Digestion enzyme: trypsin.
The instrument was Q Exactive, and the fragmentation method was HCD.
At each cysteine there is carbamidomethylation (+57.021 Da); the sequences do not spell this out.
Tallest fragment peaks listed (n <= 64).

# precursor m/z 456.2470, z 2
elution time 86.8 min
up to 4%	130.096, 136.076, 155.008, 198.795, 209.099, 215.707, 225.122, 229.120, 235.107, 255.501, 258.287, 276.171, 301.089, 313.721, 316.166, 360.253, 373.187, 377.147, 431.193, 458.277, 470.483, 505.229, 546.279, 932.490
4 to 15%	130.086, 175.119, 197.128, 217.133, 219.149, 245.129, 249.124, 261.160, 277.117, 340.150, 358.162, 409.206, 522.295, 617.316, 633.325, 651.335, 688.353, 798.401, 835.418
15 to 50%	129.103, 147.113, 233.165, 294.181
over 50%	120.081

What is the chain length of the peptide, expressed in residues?
The peptide is 7 residues long.

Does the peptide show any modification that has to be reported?
No, none to report.

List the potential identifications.
- IFELDFK, 0.99

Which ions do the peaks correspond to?
m/z 147.11: y1
m/z 294.18: y2
m/z 409.21: y3
m/z 522.30: y4
m/z 651.34: y5
m/z 798.40: y6
m/z 261.16: b2
m/z 129.10: y1-H2O
m/z 130.09: y1-NH3
m/z 276.17: y2-H2O
m/z 633.33: y5-H2O
m/z 233.17: a2
m/z 229.12: internal LD
m/z 249.12: internal FE-CO
m/z 277.12: internal FE
m/z 340.15: internal ELD-H2O
m/z 358.16: internal ELD
m/z 505.23: internal FELD
m/z 120.08: imm. F

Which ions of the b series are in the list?
b2.

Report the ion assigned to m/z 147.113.
m/z 147.113 is identified as y1, representing the last residue (K), charge 1+.

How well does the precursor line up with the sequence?
Calc. m/z 456.2473, error -0.6 ppm.

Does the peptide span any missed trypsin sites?
None.